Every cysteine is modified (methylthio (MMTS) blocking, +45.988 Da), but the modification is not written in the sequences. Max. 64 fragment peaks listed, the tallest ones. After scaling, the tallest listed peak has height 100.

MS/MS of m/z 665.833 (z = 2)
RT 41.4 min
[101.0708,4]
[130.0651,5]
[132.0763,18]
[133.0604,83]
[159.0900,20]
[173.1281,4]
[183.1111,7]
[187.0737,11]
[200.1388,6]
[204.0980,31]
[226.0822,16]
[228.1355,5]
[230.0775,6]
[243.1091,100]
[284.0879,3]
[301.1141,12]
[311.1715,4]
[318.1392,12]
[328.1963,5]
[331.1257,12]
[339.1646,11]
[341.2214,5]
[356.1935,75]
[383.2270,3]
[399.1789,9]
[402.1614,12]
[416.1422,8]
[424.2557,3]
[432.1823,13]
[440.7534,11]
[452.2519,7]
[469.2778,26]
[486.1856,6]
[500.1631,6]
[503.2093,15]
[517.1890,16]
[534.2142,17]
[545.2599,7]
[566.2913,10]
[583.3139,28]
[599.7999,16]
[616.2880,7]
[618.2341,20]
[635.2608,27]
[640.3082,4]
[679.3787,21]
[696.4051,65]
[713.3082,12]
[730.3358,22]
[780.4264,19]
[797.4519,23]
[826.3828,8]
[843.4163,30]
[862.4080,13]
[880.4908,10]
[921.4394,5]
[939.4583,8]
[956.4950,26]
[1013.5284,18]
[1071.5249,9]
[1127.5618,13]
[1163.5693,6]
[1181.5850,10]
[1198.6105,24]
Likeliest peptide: NQILNLTTDNAN
Reliability: high
PTMs: none; Elemental formula: C54H91N17O22; Bond coverage: 9 of 11; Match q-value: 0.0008; Protein match: Keratin, type I cytoskeletal 10 (KRT10, P13645); Taxon: Homo sapiens; Observed mass: 1329.651 Da; Residues the ladder does not order: N1-Q2, T8-D9
Assigned peaks: 133.06 is y_1 | 204.10 is y_2 | 318.14 is y_3 | 534.21 is y_5 | 635.26 is y_6 | 243.11 is b_2 | 356.19 is b_3 | 469.28 is b_4 | 583.31 is b_5 | 696.41 is b_6 | 797.45 is b_7 | 1013.53 is b_9 | 1127.56 is b_10 | 1198.61 is b_11 | 187.07 is y_2-NH3 | 301.11 is y_3-NH3 | 416.14 is y_4-NH3 | 517.19 is y_5-NH3 | 618.23 is y_6-NH3 | 730.34 is y_7-H2O | 1071.52 is y_10-NH3 | 226.08 is b_2-NH3 | 339.16 is b_3-NH3 | 452.25 is b_4-NH3 | 566.29 is b_5-NH3 | 679.38 is b_6-NH3 | 780.43 is b_7-NH3 | 880.49 is b_8-H2O | 1181.59 is b_11-NH3 | 328.20 is a_3 | 200.14 is internal LN-CO | 228.14 is internal LN | 230.08 is internal DN | 331.13 is internal TDN | 341.22 is internal ILN | 402.16 is internal TDNA | 101.07 is immonium Q

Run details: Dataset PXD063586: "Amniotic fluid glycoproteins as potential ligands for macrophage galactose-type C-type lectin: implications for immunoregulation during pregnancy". The origin of the sample is Homo sapiens. The study tests whether human amniotic fluid glycoproteins bind the macrophage galactose-type C-type lectin (MGL, CLEC10A), a possible immunoregulatory route during pregnancy. Amniotic fluid proteins were isolated by MGL pull-down and by the GalNAc-binding lectins WFL and VVL, and identified by LC-MS/MS. MGL-isolated proteins were also separated by gel into fractions. Experimental condition: material: amniotic fluid. Enzyme: trypsin. Measured on Orbitrap Exploris 480.